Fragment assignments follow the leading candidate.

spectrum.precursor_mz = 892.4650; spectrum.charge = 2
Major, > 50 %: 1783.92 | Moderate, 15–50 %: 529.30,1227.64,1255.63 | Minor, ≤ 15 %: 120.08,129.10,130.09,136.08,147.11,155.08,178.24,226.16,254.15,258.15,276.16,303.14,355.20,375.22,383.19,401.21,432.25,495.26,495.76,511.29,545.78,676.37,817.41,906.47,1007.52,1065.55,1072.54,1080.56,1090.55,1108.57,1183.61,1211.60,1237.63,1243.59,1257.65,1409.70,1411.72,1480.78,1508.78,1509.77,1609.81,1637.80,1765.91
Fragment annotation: {"immonium F": 120.08, "y1-H2O": 129.10, "y1-NH3": 130.09, "immonium Y": 136.08, "y1": 147.11, "internal-PG": 155.08, "internal-PGV": 254.15, "y2-H2O": 258.15, "y2": 276.16, "b2-NH3": 303.14, "y3": 375.22, "internal-PGVE": 383.19, "y4": 432.25, "b9-H2O++": 495.26, "b9-NH3++": 495.76, "y5-H2O": 511.29, "y5": 529.30, "b10-H2O++": 545.78, "y6": 676.37, "b7-H2O": 817.41, "b8": 906.47, "b9": 1007.52, "a10": 1080.56, "b10-H2O": 1090.55, "b10": 1108.57, "a11": 1227.64, "b11-H2O": 1237.63, "b11": 1255.63, "b13": 1409.70, "a14": 1480.78, "b14": 1508.78, "b15": 1637.80, "parent": 1783.92}
Ranking:
1) YRVESLSATTFPGVEK [99%]
Calculated monoisotopic mass: 1782.9152 Da
Matched intensity: 91%
Bonds covered: 8 of 15
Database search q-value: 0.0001
Neutral mass: 1782.915 Da
Order not fixed by the main ion series: Y1-A8

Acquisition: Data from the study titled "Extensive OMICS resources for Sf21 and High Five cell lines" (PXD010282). The study's record names Spodoptera frugiperda and Trichoplusia ni. The protease here was trypsin. These are deconvoluted peaks, so an ion of higher charge, the precursor included, can appear at its 1+ m/z.